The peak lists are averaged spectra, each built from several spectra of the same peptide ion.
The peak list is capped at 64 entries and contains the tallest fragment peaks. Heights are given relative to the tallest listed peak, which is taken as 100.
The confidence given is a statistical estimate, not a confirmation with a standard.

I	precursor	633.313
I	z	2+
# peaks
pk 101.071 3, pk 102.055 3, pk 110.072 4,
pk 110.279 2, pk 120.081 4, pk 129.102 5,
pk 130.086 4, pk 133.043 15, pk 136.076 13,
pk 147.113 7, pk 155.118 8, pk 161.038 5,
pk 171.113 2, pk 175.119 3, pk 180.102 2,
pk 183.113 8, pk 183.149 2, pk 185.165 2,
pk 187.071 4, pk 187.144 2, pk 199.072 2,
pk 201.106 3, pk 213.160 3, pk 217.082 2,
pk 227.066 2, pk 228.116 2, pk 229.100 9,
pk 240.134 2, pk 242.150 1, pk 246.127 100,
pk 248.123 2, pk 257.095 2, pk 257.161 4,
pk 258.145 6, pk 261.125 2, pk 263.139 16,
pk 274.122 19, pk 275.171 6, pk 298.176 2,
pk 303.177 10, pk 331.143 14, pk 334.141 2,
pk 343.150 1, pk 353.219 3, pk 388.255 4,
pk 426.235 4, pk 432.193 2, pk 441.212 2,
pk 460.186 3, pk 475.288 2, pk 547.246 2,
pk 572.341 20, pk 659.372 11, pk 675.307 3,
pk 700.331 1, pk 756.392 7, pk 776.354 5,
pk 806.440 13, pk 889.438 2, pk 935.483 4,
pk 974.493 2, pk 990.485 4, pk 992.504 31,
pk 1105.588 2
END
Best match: C[+57.0215]LGEFSPSLQK
Assignment confidence: 99%
Modifications: carbamidomethylation on C1
Molecular formula: C55H88N14O18S
Explained intensity: 68%
Order not fixed by the main ion series: none
Identified fragments: a2 at 246.127 | y9 at 992.504 | y5 at 572.341 | b2 at 274.122 | a1 at 133.043 | b3 at 331.143 | y7 at 806.440 | y6 at 659.372 | y1 at 147.113 | y2-NH3 at 258.145 | y2 at 275.171 | y1-H2O at 129.102 | int GE at 187.071 | int PSLQ at 426.235 | y1-NH3 at 130.086 | y8 at 935.483 | F immonium at 120.081 | y2-H2O at 257.161 | y3 at 388.255 | b4 at 460.186 | Q immonium at 101.071 | E immonium at 102.055 | a4 at 432.193 | y9-H2O at 974.493 | int GEF at 334.141 | int LG at 171.113 | y10 at 1105.588 | y4 at 475.288 | int PSL at 298.176 | int LQ at 242.150

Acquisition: The sample was taken from Escherichia coli. Fragmentation used: HCD.